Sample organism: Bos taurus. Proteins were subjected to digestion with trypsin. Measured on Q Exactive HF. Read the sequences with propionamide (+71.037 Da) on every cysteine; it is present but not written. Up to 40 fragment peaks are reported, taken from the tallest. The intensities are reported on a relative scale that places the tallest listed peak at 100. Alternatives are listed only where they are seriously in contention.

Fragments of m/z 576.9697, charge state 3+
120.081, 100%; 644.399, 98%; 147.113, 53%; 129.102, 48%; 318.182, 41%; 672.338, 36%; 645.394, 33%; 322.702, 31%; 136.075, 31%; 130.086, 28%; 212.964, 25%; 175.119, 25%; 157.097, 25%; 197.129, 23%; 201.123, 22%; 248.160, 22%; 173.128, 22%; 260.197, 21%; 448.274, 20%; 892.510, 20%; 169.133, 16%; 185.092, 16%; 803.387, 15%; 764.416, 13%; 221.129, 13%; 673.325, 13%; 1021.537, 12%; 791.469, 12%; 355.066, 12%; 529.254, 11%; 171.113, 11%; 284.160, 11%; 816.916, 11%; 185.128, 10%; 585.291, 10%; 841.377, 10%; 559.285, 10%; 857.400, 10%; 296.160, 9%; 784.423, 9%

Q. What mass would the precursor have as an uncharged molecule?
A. 1727.887 Da, calculated as (m/z − 1.00728) × 3.

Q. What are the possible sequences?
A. PSTM[Oxidation]KFETFPVSLTK (confident)

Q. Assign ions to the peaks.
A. {"120.081": "F immonium", "129.102": "y1-18", "130.086": "y1-17", "147.113": "y1", "157.097": "a2", "169.133": "internal-PV-28", "173.128": "internal-SL-28", "185.092": "b2", "197.129": "internal-PV", "201.123": "internal-SL", "248.160": "y2", "284.160": "internal-PVS", "322.702": "y6^2", "448.274": "y4", "644.399": "y6", "791.469": "y7", "892.510": "y8", "1021.537": "y9"}

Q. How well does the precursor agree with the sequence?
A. Against the calculated m/z of 576.9674, the error is +4.0 ppm.

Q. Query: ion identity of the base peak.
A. The signal at m/z 120.081 is annotated F immonium: the immonium ion of phenylalanine.

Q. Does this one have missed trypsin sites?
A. 1 in total, after K5.

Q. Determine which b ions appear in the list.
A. b2.